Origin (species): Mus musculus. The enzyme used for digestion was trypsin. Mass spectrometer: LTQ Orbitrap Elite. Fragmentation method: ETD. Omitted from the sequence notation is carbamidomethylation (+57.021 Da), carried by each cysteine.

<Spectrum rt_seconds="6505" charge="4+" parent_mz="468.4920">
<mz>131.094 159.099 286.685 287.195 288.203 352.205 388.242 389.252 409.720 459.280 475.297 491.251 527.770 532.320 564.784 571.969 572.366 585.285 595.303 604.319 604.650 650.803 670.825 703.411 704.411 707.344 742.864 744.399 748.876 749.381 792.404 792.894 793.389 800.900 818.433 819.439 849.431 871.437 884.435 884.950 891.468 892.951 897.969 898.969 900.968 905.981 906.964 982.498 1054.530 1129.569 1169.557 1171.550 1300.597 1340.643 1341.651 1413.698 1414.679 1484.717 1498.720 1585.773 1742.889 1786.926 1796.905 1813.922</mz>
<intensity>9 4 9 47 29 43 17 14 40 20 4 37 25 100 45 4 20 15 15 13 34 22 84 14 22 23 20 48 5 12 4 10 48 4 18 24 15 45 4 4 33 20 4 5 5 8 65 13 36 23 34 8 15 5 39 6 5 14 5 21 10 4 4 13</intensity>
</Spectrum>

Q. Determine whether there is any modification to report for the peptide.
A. Nope.

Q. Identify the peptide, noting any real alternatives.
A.
* ASISRDPFYDMLATRK | firm

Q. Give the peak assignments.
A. 131.094 -> z1 | 286.685 -> z5^2 | 287.195 -> z2 | 288.203 -> z2+H | 352.205 -> z6^2 | 388.242 -> z3 | 389.252 -> z3+H | 409.720 -> z7^2 | 459.280 -> z4 | 475.297 -> y4 | 491.251 -> z8^2 | 527.770 -> c9^2 | 532.320 -> c5 | 564.784 -> z9^2 | 572.366 -> z5 | 585.285 -> c10^2 | 595.303 -> z15^3 | 650.803 -> c11^2 | 670.825 -> z11^2 | 703.411 -> z6 | 704.411 -> z6+H | 707.344 -> c12^2 | 742.864 -> c13^2 | 744.399 -> c7 | 748.876 -> z12^2 | 793.389 -> c14^2 | 818.433 -> z7 | 819.439 -> z7+H | 871.437 -> c15^2 | 891.468 -> c8 | 982.498 -> z8+H | 1054.530 -> c9 | 1129.569 -> z9+H | 1169.557 -> c10 | 1300.597 -> c11 | 1340.643 -> z11 | 1341.651 -> z11+H | 1484.717 -> c13 | 1585.773 -> c14

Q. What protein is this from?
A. Cytohesin-3 (Cyth3, O08967), residues 377 to 392.

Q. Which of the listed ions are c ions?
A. c5, c7, c8, c9, c10, c11, c12, c13, c14 and c15.

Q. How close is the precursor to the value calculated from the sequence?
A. The calculated value is m/z 468.4925, and the resulting error is -1.0 ppm.

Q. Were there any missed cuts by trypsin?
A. Yes: after R5 and R15 (2 in all).